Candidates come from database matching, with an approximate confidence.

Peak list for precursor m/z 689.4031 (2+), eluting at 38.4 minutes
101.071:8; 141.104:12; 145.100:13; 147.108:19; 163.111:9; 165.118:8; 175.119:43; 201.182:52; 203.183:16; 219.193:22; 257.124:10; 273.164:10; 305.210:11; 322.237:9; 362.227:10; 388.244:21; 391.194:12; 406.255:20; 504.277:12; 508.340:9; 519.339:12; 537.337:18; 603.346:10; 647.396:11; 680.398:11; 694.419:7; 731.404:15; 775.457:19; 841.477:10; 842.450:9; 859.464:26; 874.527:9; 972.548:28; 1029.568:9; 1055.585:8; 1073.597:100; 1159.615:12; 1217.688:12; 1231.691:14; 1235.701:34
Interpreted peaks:
| m/z | ion |
|---|---|
| 101.071 | imm Q |
| 175.119 | y1 |
| 305.210 | intact tag |
| 391.194 | y3 |
| 406.255 | b1 |
| 504.277 | y4 |
| 519.339 | b2 |
| 603.346 | y5 |
| 647.396 | b3 |
| 680.398 | precursor-H2O^2+ |
| 731.404 | y6 |
| 775.457 | b4 |
| 859.464 | y7 |
| 874.527 | b5 |
| 972.548 | y8 |
Plausible peptides:
* [iTRAQ8plex]-TIQQVISER, 0.99
PTMs: an iTRAQ 8-plex tag on the N-terminus
Elemental formula: C52[13C]7H104N17[15N]O19
Calculated monoisotopic mass: 1376.7930 Da
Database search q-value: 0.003
Precursor neutral mass: 1376.792 Da
Specificity: one end was not made by the enzyme

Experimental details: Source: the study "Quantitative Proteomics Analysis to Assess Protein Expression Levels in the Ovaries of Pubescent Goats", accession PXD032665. This sample is of Capra hircus origin. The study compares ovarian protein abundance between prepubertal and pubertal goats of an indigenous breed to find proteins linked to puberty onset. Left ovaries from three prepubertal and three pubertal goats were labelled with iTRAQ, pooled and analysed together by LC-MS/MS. The sample: strain: Anhui white goat; material: ovary; itraq mix: prepubertal and pubertal ovaries. Peptides were generated by digestion with trypsin. Measurements were performed with Q Exactive HF as the instrument.